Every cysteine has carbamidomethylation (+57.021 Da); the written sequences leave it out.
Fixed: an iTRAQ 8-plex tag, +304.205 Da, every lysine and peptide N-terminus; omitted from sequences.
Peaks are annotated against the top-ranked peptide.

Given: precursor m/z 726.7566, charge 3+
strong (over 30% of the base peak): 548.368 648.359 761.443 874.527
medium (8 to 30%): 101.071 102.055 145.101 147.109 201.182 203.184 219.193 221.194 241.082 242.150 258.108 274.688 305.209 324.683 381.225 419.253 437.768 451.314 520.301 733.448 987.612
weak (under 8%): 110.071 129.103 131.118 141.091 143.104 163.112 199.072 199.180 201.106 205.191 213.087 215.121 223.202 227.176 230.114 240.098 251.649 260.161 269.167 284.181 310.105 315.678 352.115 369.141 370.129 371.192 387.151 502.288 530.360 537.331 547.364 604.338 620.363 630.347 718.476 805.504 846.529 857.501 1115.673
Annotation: [(548.37, "y2"), (761.44, "b4"), (648.36, "b3"), (874.53, "b5"), (451.31, "y1"), (987.61, "b6"), (274.69, "y2²⁺"), (419.25, "b1"), (101.07, "immonium Q"), (242.15, "internal QI"), (258.11, "internal QE"), (305.21, "tag ion"), (733.45, "a4"), (102.06, "immonium E"), (520.30, "b2"), (630.35, "b3-H2O"), (240.10, "internal QE-H2O"), (199.18, "internal II-CO"), (620.36, "a3"), (1115.67, "b7"), (718.48, "y4"), (387.15, "internal QEE"), (371.19, "internal IQE"), (230.11, "internal TQ"), (846.53, "a5"), (369.14, "internal QEE-H2O"), (857.50, "b5-NH3"), (227.18, "internal II"), (502.29, "b2-H2O"), (805.50, "y5"), (530.36, "y2-H2O")]
Possible identities: {"NTQIIIQEESGIPK": "99%"}
Molecular formula: C82[13C]14H164N24[15N]2O30 | Calculated monoisotopic mass: 2177.2517 Da | Precursor mass error: -1.7 ppm | Explained intensity: 70% | Bonds covered: 11 of 13 | Precursor neutral mass: 2177.248 Da | Residues the ladder does not order: G11-I12

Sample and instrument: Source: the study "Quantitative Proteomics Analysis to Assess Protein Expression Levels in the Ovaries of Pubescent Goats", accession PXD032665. The biological material was derived from Capra hircus. Digestion: trypsin. What were the spectra measured on? Q Exactive HF.